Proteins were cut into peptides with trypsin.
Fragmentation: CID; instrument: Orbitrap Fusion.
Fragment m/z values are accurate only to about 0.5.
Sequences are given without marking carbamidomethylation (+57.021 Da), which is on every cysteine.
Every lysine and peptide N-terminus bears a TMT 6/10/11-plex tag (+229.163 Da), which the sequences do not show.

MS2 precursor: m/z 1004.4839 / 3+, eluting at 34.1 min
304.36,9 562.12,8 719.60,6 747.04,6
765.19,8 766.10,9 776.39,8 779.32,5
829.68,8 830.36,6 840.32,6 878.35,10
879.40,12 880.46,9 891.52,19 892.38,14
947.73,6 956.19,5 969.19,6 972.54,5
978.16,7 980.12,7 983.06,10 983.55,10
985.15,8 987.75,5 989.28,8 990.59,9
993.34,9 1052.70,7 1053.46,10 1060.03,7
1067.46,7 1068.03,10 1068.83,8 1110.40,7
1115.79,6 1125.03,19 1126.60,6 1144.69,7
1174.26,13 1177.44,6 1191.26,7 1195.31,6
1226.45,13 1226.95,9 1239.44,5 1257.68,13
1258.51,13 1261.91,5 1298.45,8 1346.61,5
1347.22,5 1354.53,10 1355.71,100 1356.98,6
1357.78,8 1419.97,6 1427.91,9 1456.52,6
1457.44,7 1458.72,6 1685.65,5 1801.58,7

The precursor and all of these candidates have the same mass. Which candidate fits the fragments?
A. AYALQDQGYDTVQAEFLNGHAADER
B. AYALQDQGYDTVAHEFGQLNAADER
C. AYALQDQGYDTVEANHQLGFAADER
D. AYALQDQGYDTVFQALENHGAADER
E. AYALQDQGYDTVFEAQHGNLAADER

Selected: C, AYALQDQGYDTVEANHQLGFAADER. Per candidate, the matched b and y ions number 12 for A, 11 for B, 15 for C, 11 for D and 12 for E.

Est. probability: 0.99
Peak identities: {"y2": 304.36, "y7": 765.19, "y8": 878.35, "y11": 1257.68, "y15++": 829.68, "y24++": 1355.71, "b5": 776.39, "b6": 891.52, "b17++": 1067.46, "b20++": 1226.45, "b21++": 1261.91, "y10-NH3": 1126.60, "y24-H2O++": 1347.22, "b10 or b23++": 1354.53}